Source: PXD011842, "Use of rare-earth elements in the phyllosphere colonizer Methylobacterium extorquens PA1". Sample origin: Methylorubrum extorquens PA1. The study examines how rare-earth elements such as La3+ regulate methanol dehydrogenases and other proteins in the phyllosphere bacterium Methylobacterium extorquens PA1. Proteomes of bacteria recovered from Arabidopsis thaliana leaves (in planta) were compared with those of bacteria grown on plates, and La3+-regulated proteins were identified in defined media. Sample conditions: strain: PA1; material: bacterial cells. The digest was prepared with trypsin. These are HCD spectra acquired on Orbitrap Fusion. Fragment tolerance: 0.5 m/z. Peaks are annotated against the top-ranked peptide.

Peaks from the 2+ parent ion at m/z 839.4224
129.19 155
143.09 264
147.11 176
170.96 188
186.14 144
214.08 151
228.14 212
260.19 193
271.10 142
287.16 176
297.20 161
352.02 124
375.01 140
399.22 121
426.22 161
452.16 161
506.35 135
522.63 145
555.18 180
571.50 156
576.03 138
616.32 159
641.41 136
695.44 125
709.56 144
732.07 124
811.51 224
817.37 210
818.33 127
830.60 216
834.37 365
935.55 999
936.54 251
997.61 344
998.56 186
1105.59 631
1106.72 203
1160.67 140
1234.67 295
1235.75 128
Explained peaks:
147.11 → y1 +K
260.19 → y2 +I
506.35 → y4 +MD
834.37 → y7 +SLQ
935.55 → y8 +T
1105.59 → y10 +GI
1234.67 → y11 +E
170.96 → b2 +VA
228.14 → b3 +G
129.19 → y1-H2O
616.32 → y5-H2O
817.37 → y7-NH3
297.20 → b4-H2O
426.22 → b5-H2O
555.18 → b6-H2O
143.09 → a2
287.16 → a4
830.60 → prec-H2O(2+)
818.33 → y7-NH3 isotope
936.54 → y8 isotope
1106.72 → y10 isotope
1235.75 → y11 isotope
Suggested sequence: VAGSEEGITSLQMDIK 0.99
Modifications: none; Chemical formula: C70H120N18O27S; Calculated mass: 1676.8291 Da; Share of listed intensity explained: 66%; Bonds covered: 9 of 15; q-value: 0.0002; From protein: Polyribonucleotide nucleotidyltransferase (pnp, A9W8P8); Protein's organism: Methylorubrum extorquens; Measured neutral mass: 1676.830 Da; Order not shown by the fragments: V1-A2, S4-E5, G7-I8, S10-Q12, M13-D14